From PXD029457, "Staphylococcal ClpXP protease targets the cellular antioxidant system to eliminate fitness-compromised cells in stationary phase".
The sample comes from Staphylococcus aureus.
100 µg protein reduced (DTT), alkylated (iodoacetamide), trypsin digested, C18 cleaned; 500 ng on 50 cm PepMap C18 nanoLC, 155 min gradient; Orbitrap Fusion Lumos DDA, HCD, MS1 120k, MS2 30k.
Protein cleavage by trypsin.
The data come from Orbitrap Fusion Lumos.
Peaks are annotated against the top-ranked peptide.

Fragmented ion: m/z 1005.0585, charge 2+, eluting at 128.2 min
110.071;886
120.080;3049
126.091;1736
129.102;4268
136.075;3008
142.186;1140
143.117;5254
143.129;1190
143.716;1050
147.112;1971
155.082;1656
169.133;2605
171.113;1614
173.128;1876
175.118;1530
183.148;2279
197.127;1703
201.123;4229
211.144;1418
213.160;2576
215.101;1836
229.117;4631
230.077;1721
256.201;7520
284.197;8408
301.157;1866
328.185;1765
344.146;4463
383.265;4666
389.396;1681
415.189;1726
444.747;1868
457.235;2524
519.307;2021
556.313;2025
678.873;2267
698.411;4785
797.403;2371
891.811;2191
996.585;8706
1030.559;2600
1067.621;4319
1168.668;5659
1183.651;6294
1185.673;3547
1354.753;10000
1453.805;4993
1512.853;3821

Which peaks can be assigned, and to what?
143.117 int GI-CO, 169.133 int PV-CO, 171.113 int GI, 175.118 y1, 197.127 int PV, 201.123 a2, 213.160 int LV, 229.117 b2, 328.185 int DLV, 344.146 b3, 457.235 b4, 698.411 y6, 996.585 y9, 1067.621 y10, 1168.668 y11, 1183.651 b11, 1354.753 y12, 1453.805 y13

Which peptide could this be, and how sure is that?
DIDLVVWTAGIQPVEVVR
Probability: 0.99

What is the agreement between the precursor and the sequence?
Referenced to the computed m/z of 1005.0569, the error is +1.6 ppm.

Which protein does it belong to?
Type II NADH:quinone oxidoreductase (yjlD, A0AB72YRR8), residues 222 to 239; the same sequence is also encoded elsewhere (other genes: 3).

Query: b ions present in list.
b2, b3, b4 and b11.

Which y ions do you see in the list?
y1, y6, y9, y10, y11, y12 and y13.